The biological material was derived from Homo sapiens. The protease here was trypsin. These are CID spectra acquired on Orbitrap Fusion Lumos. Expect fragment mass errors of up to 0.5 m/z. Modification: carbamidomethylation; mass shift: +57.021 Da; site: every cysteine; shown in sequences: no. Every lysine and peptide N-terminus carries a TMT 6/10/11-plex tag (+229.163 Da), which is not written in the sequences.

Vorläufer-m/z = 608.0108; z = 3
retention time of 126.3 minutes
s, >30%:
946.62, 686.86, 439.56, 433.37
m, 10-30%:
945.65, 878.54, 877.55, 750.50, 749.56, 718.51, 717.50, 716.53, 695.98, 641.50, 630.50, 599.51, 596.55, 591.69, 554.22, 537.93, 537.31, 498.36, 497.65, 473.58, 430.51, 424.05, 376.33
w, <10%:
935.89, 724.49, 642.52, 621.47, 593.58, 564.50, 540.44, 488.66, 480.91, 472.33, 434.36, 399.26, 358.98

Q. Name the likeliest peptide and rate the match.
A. YVSVAPVPDTMGK
Probability: 99%

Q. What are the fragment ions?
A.
376.33 → y1
424.05 → b6^2+
433.37 → y2
434.36 → y2 isotope
439.56 → y6^2+
473.58 → b7^2+
488.66 → y7^2+
537.31 → y8^2+
564.50 → y3
749.56 → b5
877.55 → y6
945.65 → b7

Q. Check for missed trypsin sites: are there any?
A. The peptide contains none.

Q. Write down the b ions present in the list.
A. b5, b6 and b7.

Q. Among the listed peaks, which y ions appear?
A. y1, y2, y3, y6, y7 and y8.